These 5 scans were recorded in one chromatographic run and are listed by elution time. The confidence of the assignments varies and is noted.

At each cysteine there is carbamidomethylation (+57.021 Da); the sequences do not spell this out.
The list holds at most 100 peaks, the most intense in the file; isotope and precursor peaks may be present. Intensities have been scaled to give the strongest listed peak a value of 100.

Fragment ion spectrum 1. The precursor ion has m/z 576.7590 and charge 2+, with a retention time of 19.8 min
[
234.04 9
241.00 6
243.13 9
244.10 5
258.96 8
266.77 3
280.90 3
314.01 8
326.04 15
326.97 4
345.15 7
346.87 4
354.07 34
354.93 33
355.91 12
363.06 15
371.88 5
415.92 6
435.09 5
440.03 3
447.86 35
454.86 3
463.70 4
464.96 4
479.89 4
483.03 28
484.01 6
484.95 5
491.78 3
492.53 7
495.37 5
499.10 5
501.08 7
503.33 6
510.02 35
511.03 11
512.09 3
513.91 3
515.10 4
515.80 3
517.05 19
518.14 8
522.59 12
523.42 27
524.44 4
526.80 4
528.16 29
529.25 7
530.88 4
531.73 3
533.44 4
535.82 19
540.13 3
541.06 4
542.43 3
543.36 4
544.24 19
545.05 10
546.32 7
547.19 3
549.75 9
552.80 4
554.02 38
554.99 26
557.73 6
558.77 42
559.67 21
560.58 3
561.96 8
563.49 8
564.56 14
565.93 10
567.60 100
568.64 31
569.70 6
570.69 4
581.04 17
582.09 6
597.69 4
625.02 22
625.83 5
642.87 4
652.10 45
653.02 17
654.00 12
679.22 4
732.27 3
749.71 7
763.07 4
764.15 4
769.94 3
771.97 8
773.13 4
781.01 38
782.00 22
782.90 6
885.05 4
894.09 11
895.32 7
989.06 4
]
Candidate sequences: {"EEIEAAM(+15.99)ESK": 0.95}
Monoisotopic mass: 1151.5016 Da
Precursor error: +1.6 ppm
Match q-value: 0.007
Observed mass: 1151.503 Da
Residues the ladder does not order: S9-K10
Peaks accounted for: 234.04 -> y2 | 241.00 -> b2-H2O | 258.96 -> b2 | 354.07 -> b3-H2O | 363.06 -> y3 | 447.86 -> y8++ | 483.03 -> b4-H2O | 484.01 -> b4-H2O iso1 | 501.08 -> b4 | 510.02 -> y4 | 511.03 -> y4 iso1 | 554.02 -> b5-H2O | 567.60 -> p-H2O++ | 581.04 -> y5 | 582.09 -> y5 iso1 | 625.02 -> b6-H2O | 625.83 -> b6-H2O iso1 | 652.10 -> y6 | 653.02 -> y6 iso1 | 764.15 -> y7-NH3 | 781.01 -> y7 | 782.00 -> y7 iso1

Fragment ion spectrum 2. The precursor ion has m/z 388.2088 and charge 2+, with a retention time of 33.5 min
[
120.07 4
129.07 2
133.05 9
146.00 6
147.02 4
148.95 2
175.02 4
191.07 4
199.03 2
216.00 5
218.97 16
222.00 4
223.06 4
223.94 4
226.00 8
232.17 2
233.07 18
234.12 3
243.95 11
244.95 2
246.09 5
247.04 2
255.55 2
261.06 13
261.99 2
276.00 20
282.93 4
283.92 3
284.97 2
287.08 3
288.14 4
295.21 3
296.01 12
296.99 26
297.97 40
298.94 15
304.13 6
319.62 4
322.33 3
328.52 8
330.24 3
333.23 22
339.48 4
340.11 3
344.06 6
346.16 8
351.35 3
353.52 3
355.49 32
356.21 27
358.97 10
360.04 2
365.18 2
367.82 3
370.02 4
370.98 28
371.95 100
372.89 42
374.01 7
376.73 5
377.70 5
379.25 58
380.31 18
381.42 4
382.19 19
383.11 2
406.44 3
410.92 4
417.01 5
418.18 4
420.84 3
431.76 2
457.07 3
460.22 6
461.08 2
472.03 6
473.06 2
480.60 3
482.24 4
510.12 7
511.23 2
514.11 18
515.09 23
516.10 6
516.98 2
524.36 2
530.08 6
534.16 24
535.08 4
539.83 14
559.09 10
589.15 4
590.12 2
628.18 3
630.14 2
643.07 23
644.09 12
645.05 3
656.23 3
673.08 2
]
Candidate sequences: unidentified
Observed mass: 774.403 Da

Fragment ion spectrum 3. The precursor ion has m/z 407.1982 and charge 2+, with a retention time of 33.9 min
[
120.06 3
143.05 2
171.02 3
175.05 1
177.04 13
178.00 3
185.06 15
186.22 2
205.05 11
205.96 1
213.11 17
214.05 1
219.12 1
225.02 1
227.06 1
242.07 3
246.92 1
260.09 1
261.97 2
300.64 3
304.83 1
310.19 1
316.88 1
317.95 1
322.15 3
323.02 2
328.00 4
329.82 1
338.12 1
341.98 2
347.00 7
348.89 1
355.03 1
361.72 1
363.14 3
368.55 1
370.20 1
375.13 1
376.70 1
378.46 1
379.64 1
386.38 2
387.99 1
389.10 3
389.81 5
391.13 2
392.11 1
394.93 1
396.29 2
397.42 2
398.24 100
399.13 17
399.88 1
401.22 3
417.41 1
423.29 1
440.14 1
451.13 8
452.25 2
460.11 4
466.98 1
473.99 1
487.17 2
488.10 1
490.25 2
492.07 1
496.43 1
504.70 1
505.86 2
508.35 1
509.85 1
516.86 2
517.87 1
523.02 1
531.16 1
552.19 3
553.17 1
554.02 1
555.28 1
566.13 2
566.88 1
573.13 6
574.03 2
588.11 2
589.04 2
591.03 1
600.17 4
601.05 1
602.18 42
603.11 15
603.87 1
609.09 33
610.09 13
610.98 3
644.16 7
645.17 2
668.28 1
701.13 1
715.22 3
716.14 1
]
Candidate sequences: {"GFGTEFR": 0.50}
Observed mass: 812.382 Da
Peaks accounted for: 120.06 -> Imm-F | 177.04 -> a2 | 205.05 -> b2 | 322.15 -> y2 | 363.14 -> b4 | 398.24 -> p-H2O++ | 451.13 -> y3 | 452.25 -> y3 iso1 | 552.19 -> y4 | 553.17 -> y4 iso1 | 609.09 -> y5 | 610.09 -> y5 iso1

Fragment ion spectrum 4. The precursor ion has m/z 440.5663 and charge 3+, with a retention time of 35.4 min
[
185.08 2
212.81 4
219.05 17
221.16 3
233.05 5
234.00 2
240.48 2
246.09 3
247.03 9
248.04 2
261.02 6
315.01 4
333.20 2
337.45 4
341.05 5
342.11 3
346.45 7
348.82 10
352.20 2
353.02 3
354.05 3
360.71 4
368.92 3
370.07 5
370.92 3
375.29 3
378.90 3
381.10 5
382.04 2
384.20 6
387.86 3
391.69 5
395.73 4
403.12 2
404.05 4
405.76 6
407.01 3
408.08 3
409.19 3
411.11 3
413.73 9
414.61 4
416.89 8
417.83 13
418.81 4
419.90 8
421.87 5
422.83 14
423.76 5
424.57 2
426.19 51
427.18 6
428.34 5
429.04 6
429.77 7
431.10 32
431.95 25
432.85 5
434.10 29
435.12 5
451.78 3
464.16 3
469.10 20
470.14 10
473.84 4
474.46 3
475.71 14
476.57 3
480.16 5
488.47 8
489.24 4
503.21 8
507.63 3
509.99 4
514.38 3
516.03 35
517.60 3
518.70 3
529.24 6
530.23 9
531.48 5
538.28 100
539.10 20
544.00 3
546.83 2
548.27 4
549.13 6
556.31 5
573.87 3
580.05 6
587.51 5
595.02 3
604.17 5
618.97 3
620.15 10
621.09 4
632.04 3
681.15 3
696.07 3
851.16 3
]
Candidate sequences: {"KLQVPDEEFSK": 0.40}
Observed mass: 1318.677 Da
Peaks accounted for: 426.19 -> y7++ | 469.10 -> b4 | 475.71 -> y8++

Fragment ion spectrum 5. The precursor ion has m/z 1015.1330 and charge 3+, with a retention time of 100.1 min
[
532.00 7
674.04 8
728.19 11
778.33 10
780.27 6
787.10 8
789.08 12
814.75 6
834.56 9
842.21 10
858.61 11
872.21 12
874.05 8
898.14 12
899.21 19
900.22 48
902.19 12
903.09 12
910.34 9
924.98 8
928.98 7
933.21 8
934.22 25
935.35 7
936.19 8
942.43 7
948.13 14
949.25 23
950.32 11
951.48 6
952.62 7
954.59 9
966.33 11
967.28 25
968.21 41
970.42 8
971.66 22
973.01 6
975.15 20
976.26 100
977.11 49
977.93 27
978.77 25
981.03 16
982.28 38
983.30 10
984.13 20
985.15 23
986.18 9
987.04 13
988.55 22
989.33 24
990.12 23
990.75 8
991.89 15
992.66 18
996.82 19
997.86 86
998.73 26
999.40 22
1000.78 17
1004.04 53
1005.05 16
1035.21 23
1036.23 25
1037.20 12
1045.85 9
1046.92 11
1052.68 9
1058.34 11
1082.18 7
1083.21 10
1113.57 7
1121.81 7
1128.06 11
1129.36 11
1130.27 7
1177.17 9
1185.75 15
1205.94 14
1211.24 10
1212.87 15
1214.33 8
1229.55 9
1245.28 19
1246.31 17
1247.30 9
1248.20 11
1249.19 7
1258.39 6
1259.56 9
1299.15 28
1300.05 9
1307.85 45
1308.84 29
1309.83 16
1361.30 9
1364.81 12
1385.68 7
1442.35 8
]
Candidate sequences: no confident match
Observed mass: 3042.377 Da

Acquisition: Untargeted LC-MS runs of samples labelled Opuntia (prickly pear cactus), in two groups coded E and EndoR that were acquired on different occasions. Protease: trypsin. The fragmentation method was CID. The fragment scans are low resolution (about ±0.5 m/z).